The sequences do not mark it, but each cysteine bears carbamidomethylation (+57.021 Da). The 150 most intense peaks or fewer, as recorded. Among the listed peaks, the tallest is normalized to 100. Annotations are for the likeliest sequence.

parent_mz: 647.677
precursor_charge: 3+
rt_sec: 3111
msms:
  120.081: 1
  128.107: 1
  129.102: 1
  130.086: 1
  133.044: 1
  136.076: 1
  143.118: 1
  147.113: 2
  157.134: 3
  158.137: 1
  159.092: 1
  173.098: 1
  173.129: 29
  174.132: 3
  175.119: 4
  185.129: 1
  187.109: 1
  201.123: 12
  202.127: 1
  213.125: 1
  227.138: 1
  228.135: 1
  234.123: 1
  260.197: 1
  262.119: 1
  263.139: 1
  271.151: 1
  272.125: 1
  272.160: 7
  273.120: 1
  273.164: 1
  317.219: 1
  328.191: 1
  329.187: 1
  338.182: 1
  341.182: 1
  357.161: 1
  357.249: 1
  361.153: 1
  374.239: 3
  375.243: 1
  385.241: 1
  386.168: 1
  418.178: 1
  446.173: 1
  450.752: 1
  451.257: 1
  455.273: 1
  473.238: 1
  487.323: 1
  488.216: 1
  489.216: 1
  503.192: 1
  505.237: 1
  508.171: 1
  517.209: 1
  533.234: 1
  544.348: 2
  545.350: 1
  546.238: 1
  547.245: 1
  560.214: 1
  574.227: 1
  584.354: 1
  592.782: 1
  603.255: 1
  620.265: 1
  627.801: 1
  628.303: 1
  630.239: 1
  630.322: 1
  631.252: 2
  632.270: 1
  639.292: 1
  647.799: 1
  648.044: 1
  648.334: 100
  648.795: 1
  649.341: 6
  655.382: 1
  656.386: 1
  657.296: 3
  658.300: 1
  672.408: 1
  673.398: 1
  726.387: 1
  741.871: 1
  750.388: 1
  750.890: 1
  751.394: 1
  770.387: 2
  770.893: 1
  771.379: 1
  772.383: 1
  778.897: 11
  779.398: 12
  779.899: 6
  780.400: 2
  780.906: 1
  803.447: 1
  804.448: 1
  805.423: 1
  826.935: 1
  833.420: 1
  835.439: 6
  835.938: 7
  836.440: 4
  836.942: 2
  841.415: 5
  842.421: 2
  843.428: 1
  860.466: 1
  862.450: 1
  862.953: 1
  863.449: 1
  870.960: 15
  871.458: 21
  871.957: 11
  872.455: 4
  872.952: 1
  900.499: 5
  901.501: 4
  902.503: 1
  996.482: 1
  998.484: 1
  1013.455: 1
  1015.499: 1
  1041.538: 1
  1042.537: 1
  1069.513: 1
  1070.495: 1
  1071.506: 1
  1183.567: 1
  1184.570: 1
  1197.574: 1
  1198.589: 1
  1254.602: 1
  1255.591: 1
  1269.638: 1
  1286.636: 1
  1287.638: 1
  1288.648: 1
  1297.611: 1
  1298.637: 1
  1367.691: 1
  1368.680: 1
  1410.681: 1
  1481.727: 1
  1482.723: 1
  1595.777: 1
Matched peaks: 147.113 y1 +K, 260.197 y2 +I, 317.219 y3 +G, 374.239 y4 +G, 487.323 y5 +I, 544.348 y6 +G, 672.408 y7 +Q, 803.447 y8 +M, 900.499 y9 +P, 450.752 y9^2+, 1286.636 y13, 750.388 y15^2+ +GR, 778.897 y16^2+ +G, 835.439 y17^2+ +I, 870.960 y18^2+ +A, 201.123 b2 +SI, 272.160 b3 +A, 385.241 b4 +I, 655.382 b7 +GGR, 1041.538 b11, 1269.638 b13 +PM, 841.415 b18^2+, 129.102 y1-H2O, 130.086 y1-NH3, 328.191 y7-NH3^2+, 998.484 y10-NH3, 741.871 y15-NH3^2+, 770.387 y16-NH3^2+, 826.935 y17-NH3^2+, 862.450 y18-NH3^2+, 173.129 a2, 357.249 a4, 157.134 IA-CO internal, 185.129 IA internal, 228.135 IGG internal, 271.151 GGR internal, 272.125 PSS internal, 357.161 PMQ internal, 158.137 IA-CO internal 13C, 174.132 a2 13C, 202.127 b2 13C, 273.164 b3 13C, 375.243 y4 13C, 451.257 y9^2+ 13C, 545.350 y6 13C, 656.386 b7 13C, 750.890 y15^2+ 13C, 751.394 y15^2+ 13C2, 770.893 y16-NH3^2+ 13C, 779.398 y16^2+ 13C, 779.899 y16^2+ 13C2, 780.400 y16^2+ 13C3, 804.448 y8 13C, 835.938 y17^2+ 13C, 836.440 y17^2+ 13C2, 836.942 y17^2+ 13C3, 862.953 y18-NH3^2+ 13C, 863.449 y18-NH3^2+ 13C2, 871.458 y18^2+ 13C, 871.957 y18^2+ 13C2, 872.455 y18^2+ 13C3, 901.501 y9 13C, 902.503 y9 13C2, 1042.537 b11 13C, 1287.638 y13 13C, 1288.648 y13 13C2
Candidate sequences:
  SIAIGGRPSSDPMQGIGGIK - 99%
Elemental formula: C82H141N25O27S
Monoisotopic mass: 1940.0149 Da
Backbone bonds with an ion: 14 of 19
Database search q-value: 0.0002
Source protein: DNA, SC111 (AO090701000579, Q2U842)
Protein positions: 576-595
Species: Aspergillus oryzae
Stretches of unproven order: S1-I2, G6-R7, P8-D11

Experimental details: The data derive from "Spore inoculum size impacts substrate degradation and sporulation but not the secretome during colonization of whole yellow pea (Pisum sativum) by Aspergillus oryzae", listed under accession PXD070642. Species listed for the study: Lathyrus oleraceus and Aspergillus oryzae RIB40. The proteins were cleaved with trypsin. Source instrument: Orbitrap Exploris 480.